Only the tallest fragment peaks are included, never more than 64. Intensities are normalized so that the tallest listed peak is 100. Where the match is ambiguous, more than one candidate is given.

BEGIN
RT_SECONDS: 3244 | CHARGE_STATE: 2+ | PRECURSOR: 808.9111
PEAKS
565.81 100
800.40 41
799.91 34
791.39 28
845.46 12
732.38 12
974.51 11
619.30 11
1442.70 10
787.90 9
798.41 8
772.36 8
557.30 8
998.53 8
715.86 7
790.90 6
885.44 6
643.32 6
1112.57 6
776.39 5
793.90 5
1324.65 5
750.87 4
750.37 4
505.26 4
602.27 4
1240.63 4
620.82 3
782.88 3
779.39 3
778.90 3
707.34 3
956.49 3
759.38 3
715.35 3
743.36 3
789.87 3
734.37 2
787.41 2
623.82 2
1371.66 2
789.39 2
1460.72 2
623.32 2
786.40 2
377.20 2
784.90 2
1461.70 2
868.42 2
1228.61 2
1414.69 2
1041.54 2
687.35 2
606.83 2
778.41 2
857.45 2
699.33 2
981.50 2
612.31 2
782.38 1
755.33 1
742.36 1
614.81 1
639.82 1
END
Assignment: VSGQDREILNQMAR (99%)
Mass error: -1.5 ppm
Matched intensity: 75%
Stretches of unproven order: none
Peak labels:
- y3+, 377.20
- y4+, 505.26
- y9-NH3++, 557.30
- y9++, 565.81
- y5-NH3+, 602.27
- b11-NH3++, 612.31
- y10-NH3++, 614.81
- y5+, 619.30
- b11++, 620.82
- y10++, 623.32
- y10++ 13C, 623.82
- b6+, 643.32
- y11++, 687.35
- y12-NH3++, 707.34
- y6-NH3+, 715.35
- y12++, 715.86
- y6+, 732.38
- y13-H2O++, 750.37
- y13-NH3++, 750.87
- b7-NH3+, 755.33
- y13++, 759.38
- b7+, 772.36
- precursor-H2O++, 799.91
- precursor-NH3++, 800.40
- y7+, 845.46
- b8+, 885.44
- y8-H2O+, 956.49
- y8+, 974.51
- b9-NH3+, 981.50
- b9+, 998.53
- b10+, 1112.57
- y10-NH3+, 1228.61
- b11+, 1240.63
- b12+, 1371.66
- b13+, 1442.70

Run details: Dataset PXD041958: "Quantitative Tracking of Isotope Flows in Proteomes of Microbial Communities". Sample conditions: organism: acid mine drainage microbial community; material: biofilm; time: time point 0; setting: laboratory bioreactor, 40 °C, aerobic. The peptides result from digestion with trypsin. Data were collected with CID fragmentation on LTQ Orbitrap Velos.